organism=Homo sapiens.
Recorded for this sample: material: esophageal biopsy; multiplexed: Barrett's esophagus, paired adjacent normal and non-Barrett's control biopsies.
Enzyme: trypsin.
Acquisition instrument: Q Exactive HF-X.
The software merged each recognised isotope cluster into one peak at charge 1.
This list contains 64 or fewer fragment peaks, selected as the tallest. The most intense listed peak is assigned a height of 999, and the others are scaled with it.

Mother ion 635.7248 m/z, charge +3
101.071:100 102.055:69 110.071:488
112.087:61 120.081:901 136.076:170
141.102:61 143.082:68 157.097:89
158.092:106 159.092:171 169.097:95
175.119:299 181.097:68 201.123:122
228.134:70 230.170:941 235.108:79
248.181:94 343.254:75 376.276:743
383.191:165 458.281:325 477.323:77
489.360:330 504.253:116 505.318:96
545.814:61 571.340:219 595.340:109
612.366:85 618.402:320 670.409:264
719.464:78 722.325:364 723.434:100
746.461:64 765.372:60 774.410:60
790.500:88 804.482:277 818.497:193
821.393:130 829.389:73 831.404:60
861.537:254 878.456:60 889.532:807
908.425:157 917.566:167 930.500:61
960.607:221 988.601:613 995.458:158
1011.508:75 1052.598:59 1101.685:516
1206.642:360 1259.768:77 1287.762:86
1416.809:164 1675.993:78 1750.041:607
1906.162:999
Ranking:
1. [+229.1629]-C[+57.0215]K[+229.1629]AAVLWELK[+229.1629] [99%]
Modifications: a TMT 6/10/11-plex tag on the N-terminus, carbamidomethylation on C1, a TMT 6/10/11-plex tag on K2 and a TMT 6/10/11-plex tag on K10
Formula: C80[13C]12H152N17[15N]3O20S
Calculated mass: 1904.1526 Da
Precursor mass error: -0.0 ppm
Matched intensity: 45%
Fragment matches: 376.276: y1 | 489.360: y2 | 618.402: y3 | 804.482: y4 | 917.566: y5 | 818.497: b3 | 889.532: b4 | 988.601: b5 | 1101.685: b6 | 1287.762: b7 | 1416.809: b8 | 571.340: y8-NH3^2+ | 719.464: a2 | 790.500: a3 | 861.537: a4 | 960.607: a5 | 1259.768: a7 | 102.055: E immonium | 159.092: W immonium | 230.170: whole tag